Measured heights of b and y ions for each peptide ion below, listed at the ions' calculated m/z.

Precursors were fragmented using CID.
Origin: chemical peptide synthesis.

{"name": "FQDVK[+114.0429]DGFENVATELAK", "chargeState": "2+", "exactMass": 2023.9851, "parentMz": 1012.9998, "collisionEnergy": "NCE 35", "msms": [[1293.632,100,"y12"],[1178.605,90,"y11"],[1535.770,54,"y13"],[974.515,46,"y9"],[847.394,45,"b6"],[1294.570,40,"b10"],[875.436,38,"y15²⁺"],[632.361,37,"y6"],[845.473,34,"y8"],[768.389,30,"y13²⁺"],[732.367,29,"b5"],[817.923,27,"y14²⁺"],[1393.638,22,"b11"],[391.161,21,"b3"],[561.324,18,"y5"],[731.430,15,"y7"],[1051.484,15,"b8"],[732.841,14,"b12²⁺"],[904.416,14,"b7"],[1180.527,14,"b9"],[1464.675,14,"b12"],[490.230,13,"b4"],[1121.584,13,"y10"],[1749.865,11,"y15"],[939.947,10,"b16²⁺"],[1694.766,9,"b14"],[460.277,8,"y4"],[1634.838,8,"y14"],[331.234,7,"y3"],[1807.850,7,"b15"],[939.466,6,"y16²⁺"],[1565.723,5,"b13"],[697.323,4,"b11²⁺"],[526.246,3,"b8²⁺"],[487.761,2,"y9²⁺"],[589.806,2,"y11²⁺"],[647.789,2,"b10²⁺"],[783.365,2,"b13²⁺"],[1878.887,2,"b16"],[423.240,1,"y8²⁺"]]}

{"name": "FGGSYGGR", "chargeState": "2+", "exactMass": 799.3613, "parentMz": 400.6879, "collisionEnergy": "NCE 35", "msms": [[596.279,100,"y6"],[653.300,57,"y7"],[205.097,48,"b2"],[452.225,47,"y4"],[289.162,37,"y3"],[349.151,19,"b4"],[539.257,19,"y5"],[262.119,14,"b3"],[512.214,8,"b5"],[232.140,3,"y2"],[298.643,3,"y6²⁺"]]}

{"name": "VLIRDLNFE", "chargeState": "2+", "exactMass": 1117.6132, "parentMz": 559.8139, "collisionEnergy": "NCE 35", "msms": [[824.499,100,"b7"],[295.129,69,"y2"],[486.287,54,"b8²⁺"],[710.456,49,"b6"],[906.468,49,"y7"],[971.567,49,"b8"],[482.345,21,"b4"],[213.160,18,"b2"],[409.172,18,"y3"],[793.384,15,"y6"],[510.280,10,"y8²⁺"],[637.283,7,"y5"],[597.372,6,"b5"],[326.244,4,"b3"],[412.753,4,"b7²⁺"],[453.738,4,"y7²⁺"],[522.256,4,"y4"],[1019.552,3,"y8"],[355.732,1,"b6²⁺"]]}

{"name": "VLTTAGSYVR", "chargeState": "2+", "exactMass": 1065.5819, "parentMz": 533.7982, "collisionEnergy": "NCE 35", "msms": [[854.437,100,"y8"],[581.304,93,"y5"],[486.292,43,"b5"],[652.341,29,"y6"],[753.389,29,"y7"],[213.160,25,"b2"],[427.722,25,"y8²⁺"],[314.207,14,"b3"],[437.251,7,"y3"],[175.119,4,"y1"],[274.187,4,"y2"],[415.255,4,"b4"]]}

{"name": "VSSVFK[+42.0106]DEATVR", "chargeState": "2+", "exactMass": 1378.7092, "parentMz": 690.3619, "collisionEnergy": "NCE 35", "msms": [[1007.516,100,"y8"],[860.447,53,"y7"],[575.315,34,"y5"],[446.272,31,"y4"],[375.235,28,"y3"],[504.261,27,"y8²⁺"],[597.312,27,"y10²⁺"],[1005.489,17,"b9"],[1106.584,15,"y9"],[640.828,14,"y11²⁺"],[805.409,10,"b7"],[1205.605,10,"b11"],[274.187,9,"y2"],[934.452,9,"b8"],[1193.616,9,"y10"],[553.796,8,"y9²⁺"],[520.277,7,"b5"],[373.208,5,"b4"],[403.208,2,"b7²⁺"],[430.727,1,"y7²⁺"]]}

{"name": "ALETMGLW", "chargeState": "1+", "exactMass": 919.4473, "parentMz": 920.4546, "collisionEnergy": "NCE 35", "msms": [[716.365,100,"b7"],[603.281,15,"b6"],[546.259,7,"b5"],[607.291,7,"y5"],[506.243,5,"y4"],[736.333,4,"y6"],[375.203,2,"y3"],[415.219,2,"b4"]]}

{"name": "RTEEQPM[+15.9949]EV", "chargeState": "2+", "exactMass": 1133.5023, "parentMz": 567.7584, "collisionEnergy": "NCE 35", "msms": [[491.217,100,"y4"],[644.300,95,"b5"],[509.219,77,"b8²⁺"],[888.388,27,"b7"],[516.241,16,"b4"],[444.698,9,"b7²⁺"],[619.276,9,"y5"],[247.129,8,"y2"],[394.164,5,"y3"],[387.199,4,"b3"],[1017.431,2,"b8"]]}

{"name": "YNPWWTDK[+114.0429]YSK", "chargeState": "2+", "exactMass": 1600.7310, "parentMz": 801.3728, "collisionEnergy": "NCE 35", "msms": [[662.820,100,"y9²⁺"],[1041.500,12,"y7"],[1324.632,10,"y9"],[855.421,9,"y6"],[639.346,4,"y4"],[719.841,4,"y10²⁺"],[747.325,4,"b5"],[278.114,3,"b2"],[754.373,3,"y5"],[397.208,2,"y3"],[1227.579,2,"y8"],[561.246,1,"b4"]]}

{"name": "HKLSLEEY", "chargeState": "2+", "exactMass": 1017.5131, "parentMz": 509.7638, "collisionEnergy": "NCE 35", "msms": [[419.227,100,"b7²⁺"],[837.446,79,"b7"],[708.404,61,"b6"],[379.245,60,"b3"],[182.081,59,"y1"],[579.361,27,"b5"],[640.282,25,"y5"],[753.367,17,"y6"],[266.161,15,"b2"],[311.124,12,"y2"],[440.166,12,"y3"],[466.277,11,"b4"],[553.250,6,"y4"],[354.706,5,"b6²⁺"],[441.234,5,"y7²⁺"]]}